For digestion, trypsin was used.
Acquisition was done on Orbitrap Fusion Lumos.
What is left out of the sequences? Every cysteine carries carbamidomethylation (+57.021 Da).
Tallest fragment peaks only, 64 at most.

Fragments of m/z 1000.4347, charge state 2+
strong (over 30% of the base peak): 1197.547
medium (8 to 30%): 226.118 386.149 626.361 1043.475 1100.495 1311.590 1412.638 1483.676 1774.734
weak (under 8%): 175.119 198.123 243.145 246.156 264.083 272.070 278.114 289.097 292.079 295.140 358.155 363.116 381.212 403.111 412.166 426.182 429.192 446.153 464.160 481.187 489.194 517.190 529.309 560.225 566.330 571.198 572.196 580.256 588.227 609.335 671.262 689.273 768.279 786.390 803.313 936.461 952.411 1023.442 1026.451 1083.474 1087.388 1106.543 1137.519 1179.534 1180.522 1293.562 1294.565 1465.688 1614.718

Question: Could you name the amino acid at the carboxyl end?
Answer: It is arginine (R).

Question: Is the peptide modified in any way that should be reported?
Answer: No reportable modification.

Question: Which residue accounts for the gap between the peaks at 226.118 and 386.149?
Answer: It works out to 160.031, which fits cysteine (C) with carbamidomethylation (residue mass 160.031).

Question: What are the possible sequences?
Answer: PQCMATNPGPCCPPSVAR (confidence 99%)

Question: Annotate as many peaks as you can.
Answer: 175.12 [y(1)]; 198.12 [a(2)]; 226.12 [b(2)]; 246.16 [y(2)]; 264.08 [internal CM-CO]; 289.10 [internal QC]; 292.08 [internal CM]; 358.16 [a(3)]; 363.12 [internal CMA]; 381.21 [internal PPSV]; 386.15 [b(3)]; 412.17 [internal PGPC]; 464.16 [internal CMAT]; 489.19 [a(4)]; 517.19 [b(4)]; 529.31 [y(5)]; 571.20 [b(5)-NH3]; 572.20 [internal PGPCC]; 588.23 [b(5)]; 609.34 [y(6)-NH3]; 626.36 [y(6)]; 671.26 [b(6)-H2O]; 689.27 [b(6)]; 786.39 [y(7)]; 803.31 [b(7)]; 1026.45 [y(9)-NH3]; 1043.48 [y(9)]; 1083.47 [y(10)-NH3]; 1100.50 [y(10)]; 1179.53 [y(11)-H2O]; 1180.52 [y(11)-NH3]; 1197.55 [y(11)]; 1294.57 [y(12)-NH3]; 1311.59 [y(12)]; 1412.64 [y(13)]; 1483.68 [y(14)]; 1614.72 [y(15)]; 1774.73 [y(16)]

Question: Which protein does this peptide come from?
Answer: Uncharacterized protein (g.28025, A0A1B6EZP3, Cuerna arida), residues 110 to 127 (other genes whose proteins hold it: 2).

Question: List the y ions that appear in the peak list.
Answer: y1, y2, y5, y6, y7, y9, y10, y11, y12, y13, y14, y15 and y16.